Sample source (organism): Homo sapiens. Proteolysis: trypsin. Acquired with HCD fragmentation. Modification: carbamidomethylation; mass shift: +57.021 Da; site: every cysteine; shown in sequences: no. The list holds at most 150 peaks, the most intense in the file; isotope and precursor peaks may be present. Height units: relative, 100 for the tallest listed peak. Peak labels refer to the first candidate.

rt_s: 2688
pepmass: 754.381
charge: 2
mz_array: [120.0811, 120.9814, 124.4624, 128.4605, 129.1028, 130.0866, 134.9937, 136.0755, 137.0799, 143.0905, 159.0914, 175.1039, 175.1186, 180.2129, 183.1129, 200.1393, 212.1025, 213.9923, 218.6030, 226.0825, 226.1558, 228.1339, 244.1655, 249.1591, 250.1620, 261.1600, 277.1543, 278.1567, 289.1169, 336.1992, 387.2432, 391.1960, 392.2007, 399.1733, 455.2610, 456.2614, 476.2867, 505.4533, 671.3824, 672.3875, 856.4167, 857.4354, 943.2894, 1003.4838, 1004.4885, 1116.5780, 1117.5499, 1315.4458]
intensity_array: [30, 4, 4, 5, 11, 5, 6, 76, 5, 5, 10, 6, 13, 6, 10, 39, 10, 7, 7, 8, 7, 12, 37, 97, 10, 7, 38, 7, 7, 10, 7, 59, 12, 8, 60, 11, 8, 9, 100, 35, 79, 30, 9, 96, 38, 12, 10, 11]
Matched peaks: 244.1655 (y2 +PK); 455.2610 (y4 +PN); 856.4167 (y8); 1003.4838 (y9 +F); 1116.5780 (y10 +I); 277.1543 (b2 +YL); 391.1960 (b3 +N); 129.1028 (y1-18); 130.0866 (y1-17); 226.1558 (y2-18); 249.1591 (a2); 200.1393 (LN-28 internal); 212.1025 (PN internal); 228.1339 (LN internal); 261.1600 (IF internal); 120.0811 (immonium F); 136.0755 (immonium Y); 137.0799 (immonium Y iso1); 250.1620 (a2 iso1); 278.1567 (b2 iso1); 392.2007 (b3 iso1); 456.2614 (y4 iso1); 1004.4885 (y9 iso1)
Best match: YLNIFGESQPNPK selected as M+1
ID confidence: 0.90
Alternative assignments: nothing close
Cleavages seen: 6 of 12
Organism: Homo sapiens
Residues whose order the peaks leave open: Y1-L2, G6-Q9, P10-N11, P12-K13